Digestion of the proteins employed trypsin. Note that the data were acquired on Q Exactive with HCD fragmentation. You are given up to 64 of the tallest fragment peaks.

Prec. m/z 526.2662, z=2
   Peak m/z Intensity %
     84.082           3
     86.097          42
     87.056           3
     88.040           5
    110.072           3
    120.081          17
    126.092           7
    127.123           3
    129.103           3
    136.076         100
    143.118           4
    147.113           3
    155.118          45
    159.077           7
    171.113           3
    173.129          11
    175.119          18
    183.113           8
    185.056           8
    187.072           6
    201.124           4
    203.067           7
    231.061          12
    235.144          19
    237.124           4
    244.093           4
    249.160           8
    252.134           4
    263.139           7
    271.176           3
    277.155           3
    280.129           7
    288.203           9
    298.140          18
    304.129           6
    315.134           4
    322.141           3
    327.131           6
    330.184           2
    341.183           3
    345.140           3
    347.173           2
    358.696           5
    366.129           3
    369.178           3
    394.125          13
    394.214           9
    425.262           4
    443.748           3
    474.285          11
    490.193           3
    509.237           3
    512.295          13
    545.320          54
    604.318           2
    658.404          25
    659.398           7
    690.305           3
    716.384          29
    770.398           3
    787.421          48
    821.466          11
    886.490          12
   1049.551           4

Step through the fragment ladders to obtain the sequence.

The precursor, m/z 526.2662 with charge state 2+, has neutral mass 1050.518 Da.

y ladder, read from the C-terminal end, beginning with water plus a proton (19.018):
y1 175.119: +156.101 = R
y2 288.203: +113.084 = L/I
y3 474.285: +186.082 = W
y4 545.320: +71.035 = A
y5 658.404: +113.084 = L/I
y6 821.466: +163.062 = Y
Remaining mass between the last y ion and MH+: 230.06 = perhaps D + D

Reading from the N-terminal end, the b series starts at a proton (1.007):
b2 231.061: +230.054 = perhaps D + D
b3 394.125: +163.064 = Y

Sequence with mass gaps: {230.054}YLAWLR. Each L may be isoleucine.

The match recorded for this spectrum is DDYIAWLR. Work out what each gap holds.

DD weighs 230.054, for the gap of 230.054.
Its calculated mass is 1050.513 Da, and the precursor gives 1050.518.

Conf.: 99%
Peak labels:
ion	m/z
y1 +R	175.12
y2 +L	288.20
y3 +W	474.29
y4 +A	545.32
y5 +I	658.40
y6 +Y	821.47
b2 +DD	231.06
b3 +Y	394.13
y2-NH3	271.18
a1	88.04
a2	203.07
a3	366.13
int YI-CO	249.16
int YI	277.16
Imm-L/I	86.10
Imm-Y	136.08